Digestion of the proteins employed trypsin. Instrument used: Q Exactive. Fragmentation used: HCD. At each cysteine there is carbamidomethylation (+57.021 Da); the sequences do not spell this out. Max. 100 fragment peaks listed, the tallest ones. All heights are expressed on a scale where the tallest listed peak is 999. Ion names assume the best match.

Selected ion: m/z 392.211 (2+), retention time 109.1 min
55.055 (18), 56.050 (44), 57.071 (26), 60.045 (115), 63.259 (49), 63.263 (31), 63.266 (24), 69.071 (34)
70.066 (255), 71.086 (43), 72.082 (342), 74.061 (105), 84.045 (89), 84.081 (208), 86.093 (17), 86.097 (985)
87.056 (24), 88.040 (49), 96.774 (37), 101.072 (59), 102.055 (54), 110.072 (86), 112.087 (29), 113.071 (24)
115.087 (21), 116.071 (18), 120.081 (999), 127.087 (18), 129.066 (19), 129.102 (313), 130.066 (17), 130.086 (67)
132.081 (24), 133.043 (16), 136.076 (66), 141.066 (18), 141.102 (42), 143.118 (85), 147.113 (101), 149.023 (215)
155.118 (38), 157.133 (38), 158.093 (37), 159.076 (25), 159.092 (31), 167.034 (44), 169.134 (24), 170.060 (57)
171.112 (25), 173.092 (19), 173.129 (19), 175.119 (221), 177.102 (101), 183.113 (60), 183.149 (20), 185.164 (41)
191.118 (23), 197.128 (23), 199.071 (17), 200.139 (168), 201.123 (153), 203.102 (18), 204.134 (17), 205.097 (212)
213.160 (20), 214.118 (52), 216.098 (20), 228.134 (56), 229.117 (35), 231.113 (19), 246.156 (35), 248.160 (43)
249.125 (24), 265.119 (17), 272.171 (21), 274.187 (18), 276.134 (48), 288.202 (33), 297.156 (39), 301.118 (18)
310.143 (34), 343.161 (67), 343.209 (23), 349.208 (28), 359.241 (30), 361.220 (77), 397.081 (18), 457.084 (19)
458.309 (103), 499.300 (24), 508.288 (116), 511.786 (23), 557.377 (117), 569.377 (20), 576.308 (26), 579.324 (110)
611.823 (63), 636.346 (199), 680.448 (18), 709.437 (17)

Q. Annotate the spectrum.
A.
  175.12 y1 +R
  274.19 y2 +V
  361.22 y3 +S
  508.29 y4 +F
  579.32 y5 +A
  636.35 y6 +G
  205.10 b2 +FG
  276.13 b3 +A
  158.09 y1-NH3
  343.21 y3-H2O
  177.10 a2
  60.05 imm S
  72.08 imm V
  112.09 imm R-NH3
  120.08 imm F

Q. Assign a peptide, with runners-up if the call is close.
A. FGAFSVR [high]

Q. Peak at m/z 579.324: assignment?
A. m/z 579.324 = y5; the last 5 residues (AFSVR), charge 1+.

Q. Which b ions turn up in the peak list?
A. b2 and b3.